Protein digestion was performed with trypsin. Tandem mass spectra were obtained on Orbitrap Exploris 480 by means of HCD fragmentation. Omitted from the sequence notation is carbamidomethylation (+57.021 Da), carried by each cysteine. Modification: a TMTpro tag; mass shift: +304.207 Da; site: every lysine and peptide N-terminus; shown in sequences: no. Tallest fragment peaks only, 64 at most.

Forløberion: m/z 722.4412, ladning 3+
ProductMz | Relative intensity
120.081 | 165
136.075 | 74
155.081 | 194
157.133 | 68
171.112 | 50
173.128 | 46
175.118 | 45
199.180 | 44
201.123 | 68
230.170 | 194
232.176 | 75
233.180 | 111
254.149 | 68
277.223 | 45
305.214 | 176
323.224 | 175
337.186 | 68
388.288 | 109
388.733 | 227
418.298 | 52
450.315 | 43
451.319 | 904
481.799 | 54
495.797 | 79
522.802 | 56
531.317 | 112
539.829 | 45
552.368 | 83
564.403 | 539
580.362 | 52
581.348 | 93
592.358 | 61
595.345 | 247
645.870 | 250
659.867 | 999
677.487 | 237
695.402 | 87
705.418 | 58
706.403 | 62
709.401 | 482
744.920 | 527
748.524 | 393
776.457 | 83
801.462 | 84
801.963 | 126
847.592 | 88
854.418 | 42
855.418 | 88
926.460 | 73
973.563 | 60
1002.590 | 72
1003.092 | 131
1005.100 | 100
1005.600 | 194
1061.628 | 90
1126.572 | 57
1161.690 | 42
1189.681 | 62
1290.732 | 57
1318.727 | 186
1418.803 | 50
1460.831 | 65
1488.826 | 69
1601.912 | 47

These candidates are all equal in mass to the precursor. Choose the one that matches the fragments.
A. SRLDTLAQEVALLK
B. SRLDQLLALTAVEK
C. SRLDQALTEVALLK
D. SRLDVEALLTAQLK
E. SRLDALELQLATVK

Which one? A, SRLDTLAQEVALLK.

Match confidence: firm
Labelled peaks: 171.112 -> int VA; 305.214 -> intact tag; 388.733 -> b4 2+; 451.319 -> y1; 495.797 -> b6 2+; 522.802 -> b7-NH3 2+; 531.317 -> b7 2+; 564.403 -> y2; 595.345 -> b8 2+; 659.867 -> b9 2+; 677.487 -> y3; 709.401 -> b10 2+; 744.920 -> b11 2+; 748.524 -> y4; 776.457 -> b4; 801.462 -> b12 2+; 801.963 -> b12 2+ iso1; 847.592 -> y5; 973.563 -> b6-NH3; 1061.628 -> b7; 1161.690 -> a8; 1189.681 -> b8; 1290.732 -> a9; 1318.727 -> b9; 1460.831 -> a11; 1488.826 -> b11; 1601.912 -> b12